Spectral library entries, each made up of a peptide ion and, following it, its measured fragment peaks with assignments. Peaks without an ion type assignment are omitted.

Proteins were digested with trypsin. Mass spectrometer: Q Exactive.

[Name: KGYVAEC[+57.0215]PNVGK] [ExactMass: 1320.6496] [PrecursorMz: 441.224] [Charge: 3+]
No.;MZ;rel_int;assignment
1;102.056;0.43;E immonium
2;129.103;0.41;y1-H2O
3;130.087;0.08;y1-NH3
4;133.044;0.92;C(cam) immonium
5;136.076;0.06;Y immonium
6;147.114;0.18;y1
7;186.125;0.10;b2
8;204.136;0.22;y2
9;257.654;0.22;y5²⁺
10;303.204;0.24;y3
11;311.173;0.21;int PNV
12;320.161;0.07;int GYV
13;337.669;0.07;y6²⁺
14;349.188;0.08;b3
15;368.196;0.07;int PNVG
16;372.134;0.06;int C[+57.0215]PN
17;400.222;0.06;y4-NH3
18;417.249;0.18;y4
19;448.258;0.42;b4
20;471.203;0.04;int C[+57.0215]PNV
21;491.301;0.10;a5
22;497.276;0.08;y5-NH3
23;514.302;1.00;y5
24;519.296;0.45;b5
25;630.328;0.06;b6-H2O
26;648.339;0.39;b6
27;657.305;0.05;y6-NH3
28;674.332;0.14;y6
29;803.380;0.04;y7
30;808.374;0.06;b7
Chance of being right: 99%

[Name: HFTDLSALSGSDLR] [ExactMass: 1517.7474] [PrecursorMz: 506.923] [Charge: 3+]
No.;MZ;rel_int;assignment
1;110.072;0.28;H immonium
2;120.082;0.49;F immonium
3;145.062;0.04;int SG
4;159.078;0.05;int SA
5;173.130;0.03;int LS-CO
6;175.120;0.37;y1
7;183.114;0.04;int LS-H2O
8;201.125;0.05;int LS
9;249.125;0.04;int FT
10;270.193;0.06;y2-H2O
11;285.137;0.18;b2
12;288.205;0.71;y2
13;342.164;0.07;b6-H2O²⁺
14;351.167;0.04;b6²⁺
15;490.265;0.05;y4
16;501.213;0.22;b4
17;547.287;0.43;y5
18;586.300;0.07;a5
19;607.287;0.12;b12-H2O²⁺
20;614.295;0.15;b5
21;617.291;0.05;y6-NH3
22;634.320;1.00;y6
23;683.321;0.37;b6-H2O
24;701.329;0.18;b6
25;747.398;0.15;y7
26;754.351;0.21;b7-H2O
27;772.365;0.38;b7
Chance of being right: 99%